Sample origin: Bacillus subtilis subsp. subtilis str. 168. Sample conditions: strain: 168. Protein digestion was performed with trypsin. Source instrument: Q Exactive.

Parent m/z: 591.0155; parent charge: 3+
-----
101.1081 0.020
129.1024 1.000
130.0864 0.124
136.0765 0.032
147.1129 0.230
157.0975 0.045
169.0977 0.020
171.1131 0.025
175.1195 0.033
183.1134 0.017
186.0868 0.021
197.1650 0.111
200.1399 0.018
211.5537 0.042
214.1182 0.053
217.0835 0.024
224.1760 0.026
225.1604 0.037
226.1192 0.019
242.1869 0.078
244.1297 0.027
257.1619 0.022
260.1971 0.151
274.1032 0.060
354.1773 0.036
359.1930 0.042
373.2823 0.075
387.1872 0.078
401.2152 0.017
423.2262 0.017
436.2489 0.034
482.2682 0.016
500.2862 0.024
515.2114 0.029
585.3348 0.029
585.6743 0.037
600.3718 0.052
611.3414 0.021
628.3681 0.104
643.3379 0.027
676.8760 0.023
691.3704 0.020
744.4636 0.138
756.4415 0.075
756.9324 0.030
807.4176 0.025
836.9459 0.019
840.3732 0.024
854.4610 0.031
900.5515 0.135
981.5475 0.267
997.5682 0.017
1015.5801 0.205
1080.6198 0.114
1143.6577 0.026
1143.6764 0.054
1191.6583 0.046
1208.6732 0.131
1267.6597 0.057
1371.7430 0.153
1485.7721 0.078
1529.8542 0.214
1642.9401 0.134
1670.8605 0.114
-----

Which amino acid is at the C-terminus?
Lysine (K).

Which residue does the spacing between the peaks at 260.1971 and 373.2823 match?
Gap of 113.0852 observed, consistent with residue mass 113.0841 for leucine or isoleucine (L/I).

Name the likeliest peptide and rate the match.
- KLSEGIKN[+0.9840]GVGNSILIK | 0.99

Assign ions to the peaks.
101.1081 a1
129.1024 y1-H2O
130.0864 y1-NH3
147.1129 y1
214.1182 internal-GVG
224.1760 b2-H2O
225.1604 b2-NH3
242.1869 b2
260.1971 y2
274.1032 internal-SEG
373.2823 y3
387.1872 internal-LSEG
436.2489 b8²⁺
600.3718 a6
611.3414 b6-NH3
628.3681 b6
643.3379 b13²⁺
691.3704 b14-NH3²⁺
744.4636 y7
854.4610 b8-NH3
900.5515 y9
997.5682 y10-H2O
1015.5801 y10
1143.6764 y11
1267.6597 b13-H2O
1529.8542 y15
1642.9401 y16

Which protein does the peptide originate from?
Enolase (eno, P37869), residues 323 to 339.

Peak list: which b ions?
b2, b6, b8 and b13.

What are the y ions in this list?
y1, y2, y3, y7, y9, y10, y11, y15 and y16.